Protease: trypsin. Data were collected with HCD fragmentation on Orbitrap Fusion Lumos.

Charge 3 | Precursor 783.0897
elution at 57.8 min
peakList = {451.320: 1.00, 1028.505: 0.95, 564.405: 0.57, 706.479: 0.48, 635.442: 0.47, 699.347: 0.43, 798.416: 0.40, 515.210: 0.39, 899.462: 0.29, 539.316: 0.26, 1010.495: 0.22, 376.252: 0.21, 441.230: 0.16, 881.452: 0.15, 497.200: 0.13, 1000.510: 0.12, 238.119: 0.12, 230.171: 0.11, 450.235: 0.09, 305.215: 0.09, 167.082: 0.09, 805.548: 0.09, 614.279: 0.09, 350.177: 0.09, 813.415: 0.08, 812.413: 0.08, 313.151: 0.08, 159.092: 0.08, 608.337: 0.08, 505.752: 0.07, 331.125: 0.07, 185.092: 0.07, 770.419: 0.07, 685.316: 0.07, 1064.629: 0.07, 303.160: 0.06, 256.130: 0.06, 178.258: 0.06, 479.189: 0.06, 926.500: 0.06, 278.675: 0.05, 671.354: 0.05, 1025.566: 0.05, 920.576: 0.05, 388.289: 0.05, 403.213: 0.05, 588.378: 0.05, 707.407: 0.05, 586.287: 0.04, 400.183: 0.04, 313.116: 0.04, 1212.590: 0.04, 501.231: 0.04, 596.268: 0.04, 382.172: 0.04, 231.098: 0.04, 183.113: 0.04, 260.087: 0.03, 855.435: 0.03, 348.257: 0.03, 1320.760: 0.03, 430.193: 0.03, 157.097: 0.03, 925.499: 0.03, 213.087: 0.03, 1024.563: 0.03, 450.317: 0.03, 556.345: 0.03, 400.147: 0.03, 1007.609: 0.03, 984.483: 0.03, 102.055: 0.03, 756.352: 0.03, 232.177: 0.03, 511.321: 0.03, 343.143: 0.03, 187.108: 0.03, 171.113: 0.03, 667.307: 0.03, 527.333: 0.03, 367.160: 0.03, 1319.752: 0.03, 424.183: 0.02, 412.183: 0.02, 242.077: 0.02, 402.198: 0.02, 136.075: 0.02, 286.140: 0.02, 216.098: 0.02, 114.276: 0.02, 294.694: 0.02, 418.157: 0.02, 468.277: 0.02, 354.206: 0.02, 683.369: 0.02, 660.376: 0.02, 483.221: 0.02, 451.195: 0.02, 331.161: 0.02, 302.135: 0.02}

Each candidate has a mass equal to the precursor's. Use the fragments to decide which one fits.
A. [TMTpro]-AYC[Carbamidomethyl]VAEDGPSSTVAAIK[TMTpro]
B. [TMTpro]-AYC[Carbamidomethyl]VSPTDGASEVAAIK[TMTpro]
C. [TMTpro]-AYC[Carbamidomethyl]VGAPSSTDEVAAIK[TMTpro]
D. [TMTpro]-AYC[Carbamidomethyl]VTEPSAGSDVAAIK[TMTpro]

Choose D, [TMTpro]-AYC[Carbamidomethyl]VTEPSAGSDVAAIK[TMTpro]. Matched b and y ion counts: 9 for A, 11 for B, 10 for C and 17 for D.

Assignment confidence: 99%
Peak annotations:
451.320	y1
564.405	y2
635.442	y3
706.479	y4
805.548	y5
920.576	y6
1007.609	y7
1064.629	y8
1319.752	y11
660.376	y11++
376.252	b1
539.316	b2
699.347	b3
798.416	b4
899.462	b5
1028.505	b6
1212.590	b8
881.452	b5-H2O
1010.495	b6-H2O
348.257	a1
511.321	a2
671.354	a3
770.419	a4
1000.510	a6
157.097	internal-PS-CO
167.082	internal-PS-H2O
171.113	internal-VA
185.092	internal-PS
213.087	internal-TE-H2O
216.098	internal-SAG
231.098	internal-TE
238.119	internal-PSA-H2O
242.077	internal-GSD-H2O
256.130	internal-PSA
260.087	internal-GSD
286.140	internal-DVA
302.135	internal-SDV
313.151	internal-PSAG
331.125	internal-AGSD
400.183	internal-PSAGS
515.210	internal-PSAGSD
102.055	Imm-E
136.075	Imm-Y
305.215	whole tag
1320.760	y11 iso1